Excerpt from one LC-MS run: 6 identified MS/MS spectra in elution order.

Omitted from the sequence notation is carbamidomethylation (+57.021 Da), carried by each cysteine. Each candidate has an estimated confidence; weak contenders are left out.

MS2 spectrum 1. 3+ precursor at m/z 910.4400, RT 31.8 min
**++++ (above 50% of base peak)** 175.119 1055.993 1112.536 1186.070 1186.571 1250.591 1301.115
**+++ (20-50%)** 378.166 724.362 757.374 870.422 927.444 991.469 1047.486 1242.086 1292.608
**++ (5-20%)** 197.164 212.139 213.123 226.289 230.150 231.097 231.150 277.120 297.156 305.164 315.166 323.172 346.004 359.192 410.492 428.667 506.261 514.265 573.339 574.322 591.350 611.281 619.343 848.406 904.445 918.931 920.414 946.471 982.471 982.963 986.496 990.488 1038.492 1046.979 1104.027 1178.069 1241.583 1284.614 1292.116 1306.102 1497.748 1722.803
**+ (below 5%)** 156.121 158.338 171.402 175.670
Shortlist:
1) KTEFIEQNPENREQYVLFSSDR (99%)
Modified residues: none
Backbone bonds with an ion: 13 of 21
Precursor neutral mass: 2728.298 Da
Residues the ladder does not order: P9-E10, N11-Q14, Y15-V16, F18-D21
Peaks accounted for: 175.119 = y1, 611.281 = y5, 724.362 = y6, 986.496 = y8, 757.374 = y12++, 870.422 = y14++, 927.444 = y15++, 991.469 = y16++, 1055.993 = y17++, 1112.536 = y18++, 1186.070 = y19++, 1250.591 = y20++, 1301.115 = y21++, 230.150 = b2, 359.192 = b3, 506.261 = b4, 619.343 = b5, 990.488 = b8, 1722.803 = y14-NH3, 918.931 = y15-NH3++, 982.471 = y16-H2O++, 982.963 = y16-NH3++, 1046.979 = y17-H2O++, 1047.486 = y17-NH3++, 1104.027 = y18-NH3++, 1241.583 = y20-H2O++, 1242.086 = y20-NH3++, 1292.116 = y21-H2O++, 1292.608 = y21-NH3++, 212.139 = b2-H2O, 213.123 = b2-NH3, 591.350 = a5, 904.445 = precursor-H2O+++, 231.097 = internal TE, 277.120 = internal EF, 378.166 = internal TEF, 1186.571 = y19++ isotope

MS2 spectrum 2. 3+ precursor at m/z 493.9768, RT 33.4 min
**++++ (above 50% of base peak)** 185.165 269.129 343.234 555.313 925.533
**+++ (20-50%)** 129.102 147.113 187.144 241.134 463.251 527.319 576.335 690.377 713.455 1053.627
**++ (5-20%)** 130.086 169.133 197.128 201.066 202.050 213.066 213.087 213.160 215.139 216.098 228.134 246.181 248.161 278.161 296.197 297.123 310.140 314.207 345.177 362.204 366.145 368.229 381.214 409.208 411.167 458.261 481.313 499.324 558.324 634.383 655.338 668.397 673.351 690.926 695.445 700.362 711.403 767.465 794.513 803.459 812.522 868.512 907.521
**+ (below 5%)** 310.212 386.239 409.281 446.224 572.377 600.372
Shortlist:
1) VLTIKGTVLPDPVK (99%)
Modified residues: none
Backbone bonds with an ion: 13 of 13
Precursor neutral mass: 1478.909 Da
Residues the ladder does not order: none
Peaks accounted for: 147.113 = y1, 246.181 = y2, 343.234 = y3, 458.261 = y4, 555.313 = y5, 278.161 = y5++, 668.397 = y6, 767.465 = y7, 868.512 = y8, 925.533 = y9, 1053.627 = y10, 527.319 = y10++, 634.383 = y12++, 690.926 = y13++, 213.160 = b2, 314.207 = b3, 713.455 = b7, 812.522 = b8, 129.102 = y1-H2O, 130.086 = y1-NH3, 907.521 = y9-H2O, 296.197 = b3-H2O, 409.281 = b4-H2O, 695.445 = b7-H2O, 794.513 = b8-H2O, 185.165 = a2, 169.133 = internal PV-CO, 187.144 = internal LT-CO, 197.128 = internal PV, 213.087 = internal PD, 215.139 = internal LT, 310.140 = internal PDP, 310.212 = internal VLP, 386.239 = internal KGTV, 409.208 = internal PDPV

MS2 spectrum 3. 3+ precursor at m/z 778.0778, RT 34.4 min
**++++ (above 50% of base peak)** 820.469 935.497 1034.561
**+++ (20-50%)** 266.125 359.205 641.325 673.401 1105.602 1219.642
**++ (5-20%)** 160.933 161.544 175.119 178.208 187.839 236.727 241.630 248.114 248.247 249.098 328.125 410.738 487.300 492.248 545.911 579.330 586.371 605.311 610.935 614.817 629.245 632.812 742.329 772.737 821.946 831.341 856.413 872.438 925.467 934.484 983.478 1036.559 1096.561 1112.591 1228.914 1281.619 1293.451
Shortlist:
1) QHHQDILAGLNAVDFSVKPSR (99%)
Modified residues: none
Backbone bonds with an ion: 12 of 20
Precursor neutral mass: 2331.212 Da
Residues the ladder does not order: Q1-H2, H3-L7, A8-L10, P19-S20
Peaks accounted for: 175.119 = y1, 359.205 = y3, 487.300 = y4, 586.371 = y5, 673.401 = y6, 820.469 = y7, 410.738 = y7++, 935.497 = y8, 1034.561 = y9, 1105.602 = y10, 1219.642 = y11, 266.125 = b2, 872.438 = b7, 248.114 = b2-H2O, 249.098 = b2-NH3, 629.245 = b5-NH3, 742.329 = b6-NH3, 925.467 = b8-H2O, 983.478 = b9-NH3, 1096.561 = b10-NH3, 605.311 = b11-H2O++, 641.325 = b12-NH3++

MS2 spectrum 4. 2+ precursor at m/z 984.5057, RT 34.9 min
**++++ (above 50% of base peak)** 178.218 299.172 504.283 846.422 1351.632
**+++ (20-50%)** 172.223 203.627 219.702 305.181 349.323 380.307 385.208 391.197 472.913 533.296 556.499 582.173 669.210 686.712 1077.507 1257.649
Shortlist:
1) FDKIIYDNIPTDVEASK (90%)
Modified residues: none
Backbone bonds with an ion: 6 of 16
Precursor neutral mass: 1966.997 Da
Residues the ladder does not order: F1-K3, Y6-I9, P10-D12, V13-E14, A15-K17
Peaks accounted for: 305.181 = y3, 533.296 = y5, 846.422 = y8, 1351.632 = y12, 391.197 = b3, 504.283 = b4

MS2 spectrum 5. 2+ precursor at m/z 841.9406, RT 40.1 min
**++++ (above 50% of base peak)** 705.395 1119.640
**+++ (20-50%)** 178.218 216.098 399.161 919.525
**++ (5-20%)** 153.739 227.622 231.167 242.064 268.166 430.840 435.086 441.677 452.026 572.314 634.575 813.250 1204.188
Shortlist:
1) NTSNFSITLPAVGAYK (90%)
Modified residues: none
Backbone bonds with an ion: 4 of 15
Precursor neutral mass: 1681.867 Da
Residues the ladder does not order: N1-T2, S3-F5, S6-I7, T8-L9, P10-K16
Peaks accounted for: 705.395 = y7, 919.525 = y9, 1119.640 = y11, 216.098 = b2, 399.161 = b4-H2O, 268.166 = internal PAV

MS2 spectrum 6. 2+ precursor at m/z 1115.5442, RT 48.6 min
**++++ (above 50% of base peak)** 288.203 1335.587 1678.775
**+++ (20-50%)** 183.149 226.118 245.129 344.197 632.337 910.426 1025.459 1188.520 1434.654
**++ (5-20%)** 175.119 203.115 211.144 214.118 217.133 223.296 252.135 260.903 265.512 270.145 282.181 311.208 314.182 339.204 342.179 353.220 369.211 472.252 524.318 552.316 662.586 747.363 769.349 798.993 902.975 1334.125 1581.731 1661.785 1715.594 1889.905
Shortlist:
1) GGVAGPLPFVFYDYDQTDLR (99%)
Modified residues: none
Backbone bonds with an ion: 13 of 19
Precursor neutral mass: 2229.074 Da
Residues the ladder does not order: G1-V3, A4-G5, P6-L7, Q16-D18
Peaks accounted for: 175.119 = y1, 288.203 = y2, 632.337 = y5, 747.363 = y6, 910.426 = y7, 1025.459 = y8, 1188.520 = y9, 1335.587 = y10, 1434.654 = y11, 1581.731 = y12, 1678.775 = y13, 214.118 = b3, 342.179 = b5, 552.316 = b7, 314.182 = a5, 524.318 = a7, 183.149 = internal PL-CO, 211.144 = internal PL, 217.133 = internal PF-CO, 226.118 = internal AGP, 245.129 = internal PF, 339.204 = internal AGPL, 344.197 = internal PFV

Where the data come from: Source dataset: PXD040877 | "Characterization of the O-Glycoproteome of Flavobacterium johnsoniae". Taxonomy: Flavobacterium johnsoniae UW101. Digestion was done with trypsin. The spectra were recorded on Orbitrap Fusion Lumos.